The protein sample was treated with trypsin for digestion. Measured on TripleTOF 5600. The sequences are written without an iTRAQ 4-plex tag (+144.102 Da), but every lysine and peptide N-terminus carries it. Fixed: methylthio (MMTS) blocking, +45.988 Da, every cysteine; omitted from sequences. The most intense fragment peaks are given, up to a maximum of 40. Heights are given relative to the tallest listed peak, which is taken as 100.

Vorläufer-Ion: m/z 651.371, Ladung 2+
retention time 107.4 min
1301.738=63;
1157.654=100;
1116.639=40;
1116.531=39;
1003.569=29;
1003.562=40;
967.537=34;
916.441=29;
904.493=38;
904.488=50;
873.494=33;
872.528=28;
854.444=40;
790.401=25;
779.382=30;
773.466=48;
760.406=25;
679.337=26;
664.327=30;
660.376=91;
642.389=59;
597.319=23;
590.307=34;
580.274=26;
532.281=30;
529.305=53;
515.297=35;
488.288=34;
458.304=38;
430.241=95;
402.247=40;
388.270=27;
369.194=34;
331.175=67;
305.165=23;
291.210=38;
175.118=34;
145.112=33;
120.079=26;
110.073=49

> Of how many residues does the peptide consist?
11 amino acid residues.

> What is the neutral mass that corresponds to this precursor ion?
Result 1300.727 Da; calc: (m/z − 1.00728) × 2.

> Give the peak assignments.
175.118,y1 +R
660.376,y6
773.466,y7 +I
872.528,y8 +V
331.175,b2 +GE
430.241,b3 +V
529.305,b4 +V
642.389,b5 +I
402.247,a3
120.079,immonium F

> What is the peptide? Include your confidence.
GEVVIPVAAFR (good)

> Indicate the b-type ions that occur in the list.
b2, b3, b4 and b5.

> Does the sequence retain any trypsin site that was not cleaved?
None were missed.

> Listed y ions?
y1, y6, y7 and y8.